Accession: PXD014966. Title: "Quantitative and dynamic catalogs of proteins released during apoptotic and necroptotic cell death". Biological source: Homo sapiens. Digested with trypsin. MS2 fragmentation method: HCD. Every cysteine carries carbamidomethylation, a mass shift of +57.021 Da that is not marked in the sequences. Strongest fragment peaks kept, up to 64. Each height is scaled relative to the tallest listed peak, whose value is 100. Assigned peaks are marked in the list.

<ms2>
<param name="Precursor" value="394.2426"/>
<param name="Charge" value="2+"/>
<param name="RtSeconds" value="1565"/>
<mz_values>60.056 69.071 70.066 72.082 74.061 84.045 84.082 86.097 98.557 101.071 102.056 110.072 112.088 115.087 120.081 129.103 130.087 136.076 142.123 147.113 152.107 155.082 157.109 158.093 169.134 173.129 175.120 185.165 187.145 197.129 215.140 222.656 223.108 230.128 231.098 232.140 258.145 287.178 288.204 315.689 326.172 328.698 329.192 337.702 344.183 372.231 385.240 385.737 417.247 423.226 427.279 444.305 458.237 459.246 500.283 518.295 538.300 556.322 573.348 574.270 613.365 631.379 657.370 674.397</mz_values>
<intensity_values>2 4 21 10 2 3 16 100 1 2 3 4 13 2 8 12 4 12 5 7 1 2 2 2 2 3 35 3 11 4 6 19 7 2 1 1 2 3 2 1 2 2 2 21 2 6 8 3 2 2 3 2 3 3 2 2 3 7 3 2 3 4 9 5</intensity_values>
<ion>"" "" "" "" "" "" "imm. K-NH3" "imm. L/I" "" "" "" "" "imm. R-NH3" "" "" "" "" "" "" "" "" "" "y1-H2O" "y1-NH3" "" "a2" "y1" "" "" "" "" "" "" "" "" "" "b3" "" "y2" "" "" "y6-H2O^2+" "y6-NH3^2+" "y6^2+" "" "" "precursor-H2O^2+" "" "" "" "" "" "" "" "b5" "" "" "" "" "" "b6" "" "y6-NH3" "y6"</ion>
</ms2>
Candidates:
- LSGKNLR [very low, 25%]
- SLGKNLR [very low, 10%]
The order of two neighbouring residues is in doubt.